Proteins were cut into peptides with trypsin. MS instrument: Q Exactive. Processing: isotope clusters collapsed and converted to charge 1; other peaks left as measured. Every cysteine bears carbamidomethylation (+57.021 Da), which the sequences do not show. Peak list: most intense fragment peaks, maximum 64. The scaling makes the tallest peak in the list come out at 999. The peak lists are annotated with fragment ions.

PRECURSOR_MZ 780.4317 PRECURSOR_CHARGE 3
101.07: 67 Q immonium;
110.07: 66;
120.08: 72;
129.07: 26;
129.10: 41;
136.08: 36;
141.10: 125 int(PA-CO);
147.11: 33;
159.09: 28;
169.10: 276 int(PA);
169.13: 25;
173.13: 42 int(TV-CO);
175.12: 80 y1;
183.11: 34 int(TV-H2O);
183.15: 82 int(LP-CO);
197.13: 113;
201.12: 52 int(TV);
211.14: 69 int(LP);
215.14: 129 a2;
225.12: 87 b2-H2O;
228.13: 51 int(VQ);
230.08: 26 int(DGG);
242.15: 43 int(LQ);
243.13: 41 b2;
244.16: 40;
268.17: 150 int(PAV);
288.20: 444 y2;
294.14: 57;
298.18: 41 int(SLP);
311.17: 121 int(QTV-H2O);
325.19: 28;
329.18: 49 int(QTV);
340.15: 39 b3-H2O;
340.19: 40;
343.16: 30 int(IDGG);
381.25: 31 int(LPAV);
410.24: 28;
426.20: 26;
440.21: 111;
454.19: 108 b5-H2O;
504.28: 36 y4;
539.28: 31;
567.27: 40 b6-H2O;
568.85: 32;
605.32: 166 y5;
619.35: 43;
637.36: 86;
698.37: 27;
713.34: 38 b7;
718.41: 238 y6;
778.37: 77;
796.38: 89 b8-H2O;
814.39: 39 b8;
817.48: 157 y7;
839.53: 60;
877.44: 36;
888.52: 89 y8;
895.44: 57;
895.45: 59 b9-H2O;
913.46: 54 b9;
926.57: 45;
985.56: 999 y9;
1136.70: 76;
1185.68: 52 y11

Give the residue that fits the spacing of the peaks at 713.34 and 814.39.
The peaks are 101.05 apart, matching threonine (T) with residue mass 101.05.

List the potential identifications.
1. EIDGGLQTVQLSLPAVITTDLR (confident)